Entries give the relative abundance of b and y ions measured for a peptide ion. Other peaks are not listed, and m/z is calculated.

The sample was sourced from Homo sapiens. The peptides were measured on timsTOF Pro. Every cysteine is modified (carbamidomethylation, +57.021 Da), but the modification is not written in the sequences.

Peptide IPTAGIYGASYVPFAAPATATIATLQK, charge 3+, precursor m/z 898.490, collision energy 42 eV
489.30 / 33.2% y4
553.33 / 40.4% b6
557.83 / 42.8% y11++
560.34 / 39.9% y5
673.42 / 31.7% y6
716.40 / 25.5% b7
750.92 / 64.4% y15++
773.42 / 22.1% b8
844.46 / 33.2% b9
845.51 / 27.9% y8
931.49 / 26.4% b10
946.56 / 47.1% y9
1017.59 / 31.7% y10
1094.55 / 38.0% b11
1114.65 / 100.0% y11
1185.68 / 39.4% y12
1193.62 / 37.0% b12
1500.84 / 21.2% y15
1579.82 / 20.7% b16

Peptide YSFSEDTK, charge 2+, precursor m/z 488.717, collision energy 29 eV
248.16 / 100.0% y2
363.19 / 53.1% y3
492.23 / 33.9% y4
579.26 / 36.7% y5
726.33 / 57.1% y6
813.36 / 46.1% y7

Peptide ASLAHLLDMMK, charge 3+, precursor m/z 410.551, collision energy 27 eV
278.15 / 43.1% y2
409.19 / 75.9% y3
479.75 / 59.9% y8++
480.26 / 100.0% b5
524.22 / 70.1% y4
637.30 / 59.9% y5
750.39 / 62.8% y6
887.45 / 50.3% y7
958.48 / 47.4% y8

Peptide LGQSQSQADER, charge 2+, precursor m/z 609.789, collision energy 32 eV
490.23 / 100.0% y4
618.28 / 79.8% y5
705.32 / 40.4% y6
833.37 / 37.7% y7
915.42 / 96.5% b9
920.41 / 71.0% y8
1105.49 / 43.8% y10